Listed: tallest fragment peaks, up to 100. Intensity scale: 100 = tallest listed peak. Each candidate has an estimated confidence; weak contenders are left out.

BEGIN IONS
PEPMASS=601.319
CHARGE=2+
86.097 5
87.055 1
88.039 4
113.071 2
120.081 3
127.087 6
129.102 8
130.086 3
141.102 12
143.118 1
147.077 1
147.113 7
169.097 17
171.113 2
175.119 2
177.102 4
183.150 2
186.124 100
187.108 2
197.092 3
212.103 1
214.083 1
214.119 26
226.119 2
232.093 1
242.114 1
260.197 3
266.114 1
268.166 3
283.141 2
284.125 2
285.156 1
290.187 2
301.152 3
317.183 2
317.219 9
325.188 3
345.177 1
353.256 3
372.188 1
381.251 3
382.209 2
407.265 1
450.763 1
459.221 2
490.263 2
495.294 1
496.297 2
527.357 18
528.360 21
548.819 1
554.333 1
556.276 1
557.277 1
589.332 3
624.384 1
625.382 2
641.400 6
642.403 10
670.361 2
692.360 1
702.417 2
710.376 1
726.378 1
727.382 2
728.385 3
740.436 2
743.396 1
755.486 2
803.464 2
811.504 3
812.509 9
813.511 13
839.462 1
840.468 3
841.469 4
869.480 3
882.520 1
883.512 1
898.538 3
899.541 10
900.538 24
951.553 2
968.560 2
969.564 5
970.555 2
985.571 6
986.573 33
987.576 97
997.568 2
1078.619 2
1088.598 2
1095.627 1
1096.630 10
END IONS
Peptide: none found
Observed mass: 1200.623 Da

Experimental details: The sample analysed here came from Borreliella burgdorferi. Sample details: run type: fraction series; strain: B31-5A4; extract: total proteome, high pH reversed-phase fractionation; fraction: fraction 6.